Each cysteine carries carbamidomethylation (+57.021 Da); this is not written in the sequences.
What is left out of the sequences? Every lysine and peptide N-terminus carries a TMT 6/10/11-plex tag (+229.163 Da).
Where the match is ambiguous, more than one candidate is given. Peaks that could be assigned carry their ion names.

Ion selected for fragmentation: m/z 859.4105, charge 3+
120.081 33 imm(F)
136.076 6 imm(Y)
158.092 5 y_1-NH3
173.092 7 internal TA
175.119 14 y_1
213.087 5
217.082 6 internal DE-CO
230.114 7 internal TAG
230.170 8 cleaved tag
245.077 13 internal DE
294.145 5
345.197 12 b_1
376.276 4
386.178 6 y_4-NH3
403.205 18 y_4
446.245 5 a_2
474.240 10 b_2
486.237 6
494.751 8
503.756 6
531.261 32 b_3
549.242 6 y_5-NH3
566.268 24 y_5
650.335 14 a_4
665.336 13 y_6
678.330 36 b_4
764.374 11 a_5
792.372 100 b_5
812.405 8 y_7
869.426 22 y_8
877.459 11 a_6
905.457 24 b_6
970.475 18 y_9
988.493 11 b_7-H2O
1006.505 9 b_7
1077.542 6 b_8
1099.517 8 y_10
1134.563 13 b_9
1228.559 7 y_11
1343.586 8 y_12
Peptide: DEGFNITAGVDEETGFVYGGNR - confident
Chemical formula: C109[13C]4H167N28[15N]O40
Precursor error: +2.6 ppm
Intensity explained: 94%
Backbone bonds with an ion: 19 of 21
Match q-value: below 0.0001
Protein match: Glycogen debranching enzyme (AGL, P35573)
Order not shown by the fragments: G19-N21

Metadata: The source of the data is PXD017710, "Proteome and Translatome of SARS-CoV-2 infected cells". The material is from Homo sapiens. Conditions of this sample: run type: fraction series; material: cells; fraction: 2. Peptides were generated by digestion with trypsin. The measurements used Q Exactive HF as the mass spectrometer and HCD for fragmentation.